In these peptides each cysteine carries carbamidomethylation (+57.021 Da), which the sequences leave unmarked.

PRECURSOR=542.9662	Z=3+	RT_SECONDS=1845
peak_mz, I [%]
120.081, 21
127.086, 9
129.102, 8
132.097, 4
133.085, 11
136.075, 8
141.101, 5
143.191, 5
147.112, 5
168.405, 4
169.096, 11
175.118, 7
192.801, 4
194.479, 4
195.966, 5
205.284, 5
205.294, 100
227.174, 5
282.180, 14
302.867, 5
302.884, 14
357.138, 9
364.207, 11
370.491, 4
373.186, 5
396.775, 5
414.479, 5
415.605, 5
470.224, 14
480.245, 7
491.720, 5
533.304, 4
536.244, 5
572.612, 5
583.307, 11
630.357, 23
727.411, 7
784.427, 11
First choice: [+42.0106]-QEGIIFIGPPSSAIR
Estimated probability: 90%
Formula: C74H119N19O22
Precursor error: -0.6 ppm
Matched intensity: 30%
Bond coverage: 8 of 14
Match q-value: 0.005
Precursor neutral mass: 1625.877 Da
Ions assigned: 175.118 y1 +R | 533.304 y5 | 630.357 y6 +P | 727.411 y7 +P | 364.207 y7(2+) | 784.427 y8 +G | 357.138 b3 +[+42.0106]-QEG | 470.224 b4 +I | 583.307 b5 +I | 120.081 immonium F

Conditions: The analysed material came from Mus musculus. The sample: treatment: anti-MCCA antibody pull-down. Cleavage enzyme: trypsin. Spectra were recorded on Q Exactive using HCD fragmentation.